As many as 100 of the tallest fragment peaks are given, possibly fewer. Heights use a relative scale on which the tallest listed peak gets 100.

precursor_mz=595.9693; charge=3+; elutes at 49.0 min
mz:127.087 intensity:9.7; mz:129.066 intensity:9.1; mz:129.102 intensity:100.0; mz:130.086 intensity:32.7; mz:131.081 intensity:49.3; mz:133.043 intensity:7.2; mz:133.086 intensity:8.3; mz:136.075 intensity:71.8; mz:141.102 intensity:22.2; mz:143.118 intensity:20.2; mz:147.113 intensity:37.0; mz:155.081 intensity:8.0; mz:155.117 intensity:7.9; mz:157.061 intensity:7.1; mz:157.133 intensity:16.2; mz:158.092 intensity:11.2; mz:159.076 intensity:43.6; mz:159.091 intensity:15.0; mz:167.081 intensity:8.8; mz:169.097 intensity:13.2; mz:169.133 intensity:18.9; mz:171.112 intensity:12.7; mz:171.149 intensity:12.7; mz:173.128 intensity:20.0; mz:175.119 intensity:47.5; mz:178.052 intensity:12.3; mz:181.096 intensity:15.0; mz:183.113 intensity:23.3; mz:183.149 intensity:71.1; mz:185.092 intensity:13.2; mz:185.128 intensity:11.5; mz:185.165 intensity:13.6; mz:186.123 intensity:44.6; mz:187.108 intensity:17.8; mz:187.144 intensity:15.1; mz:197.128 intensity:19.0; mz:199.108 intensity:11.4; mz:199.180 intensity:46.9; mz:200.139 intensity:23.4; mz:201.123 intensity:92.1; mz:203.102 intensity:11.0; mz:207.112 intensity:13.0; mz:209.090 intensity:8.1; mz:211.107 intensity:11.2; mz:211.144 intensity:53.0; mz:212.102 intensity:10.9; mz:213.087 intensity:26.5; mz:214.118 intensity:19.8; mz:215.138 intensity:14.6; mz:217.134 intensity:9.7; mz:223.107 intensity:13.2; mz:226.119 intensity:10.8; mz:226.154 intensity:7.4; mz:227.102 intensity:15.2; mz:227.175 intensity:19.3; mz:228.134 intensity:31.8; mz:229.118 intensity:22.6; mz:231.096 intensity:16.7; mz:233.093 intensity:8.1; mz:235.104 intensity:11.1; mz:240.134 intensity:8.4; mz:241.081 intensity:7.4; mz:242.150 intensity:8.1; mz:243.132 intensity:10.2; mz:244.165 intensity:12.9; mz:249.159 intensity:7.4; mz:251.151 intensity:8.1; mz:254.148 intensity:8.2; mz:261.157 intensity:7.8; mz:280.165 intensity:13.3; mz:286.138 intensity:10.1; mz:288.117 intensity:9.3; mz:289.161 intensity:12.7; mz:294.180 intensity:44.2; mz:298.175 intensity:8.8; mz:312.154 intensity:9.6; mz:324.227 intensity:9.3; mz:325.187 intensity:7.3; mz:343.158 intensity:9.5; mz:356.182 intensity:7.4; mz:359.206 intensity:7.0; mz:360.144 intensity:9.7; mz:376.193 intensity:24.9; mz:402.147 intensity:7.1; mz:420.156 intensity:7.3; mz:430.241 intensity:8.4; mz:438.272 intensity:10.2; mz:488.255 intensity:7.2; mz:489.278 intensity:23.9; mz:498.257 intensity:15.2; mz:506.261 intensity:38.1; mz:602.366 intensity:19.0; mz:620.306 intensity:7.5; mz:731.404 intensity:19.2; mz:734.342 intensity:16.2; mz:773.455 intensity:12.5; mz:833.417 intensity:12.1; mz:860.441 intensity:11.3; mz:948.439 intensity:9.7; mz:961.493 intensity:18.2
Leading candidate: SAEPLINLDVNNPDFK (almost certain)
Modified residues: none
Precursor mass error: -4.7 ppm
Backbone bonds with an ion: 10 of 15
Measured neutral mass: 1784.886 Da
Identified fragments: [(147.113, "y1"), (294.180, "y2"), (506.261, "y4"), (620.306, "y5"), (734.342, "y6"), (833.417, "y7"), (948.439, "y8"), (159.076, "b2"), (288.117, "b3"), (498.257, "b5"), (129.102, "y1-H2O"), (130.086, "y1-NH3"), (488.255, "y4-H2O"), (131.081, "a2")]

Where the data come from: Source organism: Xenopus laevis. Sample details: material: oocyte lysate, cross-linked, size-exclusion void-volume fractions; time: stage II oocyte. Proteins were proteolysed with trypsin. Run on Q Exactive.